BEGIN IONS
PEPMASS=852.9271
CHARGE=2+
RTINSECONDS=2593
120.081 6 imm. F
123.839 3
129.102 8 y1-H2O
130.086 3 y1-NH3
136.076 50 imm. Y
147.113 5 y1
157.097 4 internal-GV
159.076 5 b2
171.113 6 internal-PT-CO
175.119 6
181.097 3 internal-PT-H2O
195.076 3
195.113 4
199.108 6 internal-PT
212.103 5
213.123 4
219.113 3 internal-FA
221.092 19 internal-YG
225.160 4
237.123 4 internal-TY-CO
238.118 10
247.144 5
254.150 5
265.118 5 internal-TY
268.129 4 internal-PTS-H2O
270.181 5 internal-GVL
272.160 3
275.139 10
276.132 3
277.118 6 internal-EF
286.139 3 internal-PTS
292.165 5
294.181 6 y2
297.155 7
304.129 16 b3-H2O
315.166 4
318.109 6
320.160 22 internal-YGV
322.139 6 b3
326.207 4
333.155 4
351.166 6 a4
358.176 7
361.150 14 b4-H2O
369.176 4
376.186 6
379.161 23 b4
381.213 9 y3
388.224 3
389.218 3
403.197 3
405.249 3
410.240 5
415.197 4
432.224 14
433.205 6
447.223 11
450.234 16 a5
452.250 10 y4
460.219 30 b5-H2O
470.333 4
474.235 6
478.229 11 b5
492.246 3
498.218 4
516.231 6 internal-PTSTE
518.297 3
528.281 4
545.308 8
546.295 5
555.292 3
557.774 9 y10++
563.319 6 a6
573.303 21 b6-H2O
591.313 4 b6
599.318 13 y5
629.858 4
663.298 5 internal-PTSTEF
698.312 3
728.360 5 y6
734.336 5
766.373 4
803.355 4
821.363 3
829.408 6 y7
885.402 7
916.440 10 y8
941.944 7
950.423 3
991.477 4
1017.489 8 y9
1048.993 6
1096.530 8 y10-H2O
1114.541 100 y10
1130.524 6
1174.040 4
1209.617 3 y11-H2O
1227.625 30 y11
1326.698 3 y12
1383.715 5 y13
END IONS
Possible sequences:
1. GTYGVLPTSTEFASFK [high]
PTMs: none
Molecular formula: C79H117N17O25
Intensity explained: 68%
Bonds covered: 14 of 15
Protein match: Membrane protein (VSAL_II1088, B6EPX8)
Protein's organism: Aliivibrio salmonicida
Order taken from the database: G1-T2

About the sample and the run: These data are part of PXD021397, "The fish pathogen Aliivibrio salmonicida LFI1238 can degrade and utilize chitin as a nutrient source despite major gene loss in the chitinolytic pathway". Organism(s): Aliivibrio salmonicida LFI1238. The enzyme used for digestion was trypsin. How were the spectra acquired? On Q Exactive, using HCD.